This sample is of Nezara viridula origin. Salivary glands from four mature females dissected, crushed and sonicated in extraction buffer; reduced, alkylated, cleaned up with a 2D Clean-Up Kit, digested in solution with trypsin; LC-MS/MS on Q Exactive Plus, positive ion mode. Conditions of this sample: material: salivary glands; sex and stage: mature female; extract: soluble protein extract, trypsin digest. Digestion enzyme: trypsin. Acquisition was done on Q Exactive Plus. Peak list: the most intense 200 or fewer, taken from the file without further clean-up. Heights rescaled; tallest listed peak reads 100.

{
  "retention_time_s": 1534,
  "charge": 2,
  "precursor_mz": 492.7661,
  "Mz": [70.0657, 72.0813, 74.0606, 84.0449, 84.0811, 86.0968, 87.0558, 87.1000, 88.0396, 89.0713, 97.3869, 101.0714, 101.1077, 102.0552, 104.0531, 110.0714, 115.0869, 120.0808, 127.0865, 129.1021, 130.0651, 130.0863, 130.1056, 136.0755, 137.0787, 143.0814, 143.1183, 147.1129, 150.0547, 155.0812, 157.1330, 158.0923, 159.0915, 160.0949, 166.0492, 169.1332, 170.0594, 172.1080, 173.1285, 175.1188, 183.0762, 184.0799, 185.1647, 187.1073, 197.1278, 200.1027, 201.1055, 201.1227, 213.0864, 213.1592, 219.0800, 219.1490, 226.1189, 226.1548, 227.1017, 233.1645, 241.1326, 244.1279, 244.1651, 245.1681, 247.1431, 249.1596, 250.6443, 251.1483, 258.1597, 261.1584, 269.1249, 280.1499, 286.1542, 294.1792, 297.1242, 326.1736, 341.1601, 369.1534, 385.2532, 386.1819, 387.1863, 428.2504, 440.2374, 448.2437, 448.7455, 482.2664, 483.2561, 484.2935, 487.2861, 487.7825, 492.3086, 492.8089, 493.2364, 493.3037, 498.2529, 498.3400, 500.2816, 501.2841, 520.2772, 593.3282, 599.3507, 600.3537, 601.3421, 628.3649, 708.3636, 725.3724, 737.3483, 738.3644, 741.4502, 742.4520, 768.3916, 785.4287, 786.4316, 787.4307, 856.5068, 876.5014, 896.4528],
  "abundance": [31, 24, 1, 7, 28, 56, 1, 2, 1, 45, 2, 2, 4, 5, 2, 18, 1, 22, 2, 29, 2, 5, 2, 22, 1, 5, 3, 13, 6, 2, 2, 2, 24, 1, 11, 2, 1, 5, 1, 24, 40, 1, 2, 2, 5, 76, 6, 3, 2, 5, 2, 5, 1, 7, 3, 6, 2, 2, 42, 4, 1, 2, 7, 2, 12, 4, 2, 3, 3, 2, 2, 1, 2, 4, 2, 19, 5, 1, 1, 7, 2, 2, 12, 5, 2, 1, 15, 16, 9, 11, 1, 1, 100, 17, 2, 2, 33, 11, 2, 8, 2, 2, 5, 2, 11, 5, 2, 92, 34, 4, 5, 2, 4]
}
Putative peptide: AQWVPVER
Reliability: fairly high
Also possible: none in contention
Modified residues: none
Molecular formula: C45H69N13O12
Explained intensity: 54%
Cleavages seen: 4 of 7
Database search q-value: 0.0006
Protein's organism: Nezara viridula
Neutral mass: 983.518 Da
Order not fixed by the main ion series: A1-Q2, P5-E7
Assignments:
70.0657	immonium P
72.0813	immonium V
84.0449	immonium E-H2O
101.0714	immonium Q
102.0552	immonium E
158.0923	y1-NH3
159.0915	immonium W
160.0949	immonium W isotope
169.1332	internal-VP-CO
172.1080	a2
175.1188	y1
183.0762	b2-NH3
184.0799	b2-NH3 isotope
197.1278	internal-VP
200.1027	b2
201.1055	b2 isotope
250.6443	y4++
251.1483	y4++ isotope
286.1542	y2-H2O
326.1736	internal-PVE
369.1534	b3-NH3
386.1819	b3
387.1863	b3 isotope
448.2437	y7-H2O++
448.7455	y7-H2O++ isotope
482.2664	y4-H2O
483.2561	y4-NH3
500.2816	y4
501.2841	y4 isotope
599.3507	y5
600.3537	y5 isotope
785.4287	y6
786.4316	y6 isotope
787.4307	y6 2nd isotope
896.4528	y7-NH3
Apparently also in the isolation window: KGELSLIPK/2 at m/z 492.81, with y1 147.1129, y2 244.1651, b4 428.2504, b6 628.3649, b7 741.4502, y8 856.5068